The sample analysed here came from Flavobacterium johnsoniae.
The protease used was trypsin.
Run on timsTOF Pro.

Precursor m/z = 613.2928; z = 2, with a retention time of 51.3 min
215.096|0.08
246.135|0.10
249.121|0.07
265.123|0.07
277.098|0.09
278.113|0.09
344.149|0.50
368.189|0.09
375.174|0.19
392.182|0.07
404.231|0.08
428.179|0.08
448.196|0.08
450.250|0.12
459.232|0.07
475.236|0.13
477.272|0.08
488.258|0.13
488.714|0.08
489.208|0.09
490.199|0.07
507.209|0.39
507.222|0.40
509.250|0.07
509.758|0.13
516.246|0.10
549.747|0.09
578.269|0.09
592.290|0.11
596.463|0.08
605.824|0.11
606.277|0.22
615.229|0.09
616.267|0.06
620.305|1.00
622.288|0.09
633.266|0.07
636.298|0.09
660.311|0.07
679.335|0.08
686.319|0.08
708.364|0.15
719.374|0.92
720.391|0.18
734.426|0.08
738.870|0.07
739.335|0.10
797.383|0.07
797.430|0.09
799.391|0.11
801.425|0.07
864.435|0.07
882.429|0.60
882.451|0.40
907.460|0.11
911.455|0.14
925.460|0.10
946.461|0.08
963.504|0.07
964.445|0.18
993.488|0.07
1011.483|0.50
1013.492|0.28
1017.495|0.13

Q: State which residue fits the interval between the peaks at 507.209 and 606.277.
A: gap=99.068; residue=valine (V); residue mass=99.068

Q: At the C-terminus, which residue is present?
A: Lysine [K].

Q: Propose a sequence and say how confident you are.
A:
1. DVEYVIMDNK: secure, 99%

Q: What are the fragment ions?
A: [(620.305, "y5"), (719.374, "b6"), (882.429, "y7"), (1011.483, "y8"), (344.149, "b3"), (507.222, "y4"), (507.209, "b4"), (606.277, "b5"), (489.208, "b4-H2O"), (490.199, "y4-NH3"), (392.182, "internal VEY"), (993.488, "y8-H2O"), (864.435, "y7-H2O")]

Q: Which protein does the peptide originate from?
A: Protein translocase subunit SecA (secA, A0A1M5JL05), residues 503 to 512.

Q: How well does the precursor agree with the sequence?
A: +1.1 ppm, based on a calculated m/z of 613.2921.